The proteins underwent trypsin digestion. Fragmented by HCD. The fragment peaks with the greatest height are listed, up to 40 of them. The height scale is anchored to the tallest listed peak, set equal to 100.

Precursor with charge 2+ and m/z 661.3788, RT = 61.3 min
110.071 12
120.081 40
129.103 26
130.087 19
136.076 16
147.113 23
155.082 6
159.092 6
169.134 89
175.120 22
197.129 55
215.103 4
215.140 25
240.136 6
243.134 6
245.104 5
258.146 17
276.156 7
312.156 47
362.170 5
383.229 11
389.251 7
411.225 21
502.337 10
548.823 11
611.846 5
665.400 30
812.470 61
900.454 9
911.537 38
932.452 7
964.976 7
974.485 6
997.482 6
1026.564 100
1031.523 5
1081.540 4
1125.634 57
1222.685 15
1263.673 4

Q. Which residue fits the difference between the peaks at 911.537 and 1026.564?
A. Observed difference: 115.027. Matching residue: aspartate (D). Residue mass: 115.027.

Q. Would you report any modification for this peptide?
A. Modifications to report: none.

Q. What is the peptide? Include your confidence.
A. VPVDVFYLTLR
Chance of being right: 99%

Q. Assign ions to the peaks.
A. y8 at 1026.564, a2 at 169.134, y6 at 812.470, y9 at 1125.634, b2 at 197.129, internal PVD at 312.156, imm F at 120.081, y7 at 911.537, y5 at 665.400, internal LT at 215.140, y1 at 175.120, b4 at 411.225, imm Y at 136.076, y10 at 1222.685, a4 at 383.229, y4 at 502.337, y3 at 389.251, y10++ at 611.846, internal DVF at 362.170, internal VD at 215.103

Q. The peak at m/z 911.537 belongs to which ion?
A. Ion y7 is the peak at m/z 911.537: the last 7 residues (VFYLTLR), charge 1+.

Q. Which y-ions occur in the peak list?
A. y1, y3, y4, y5, y6, y7, y8, y9 and y10.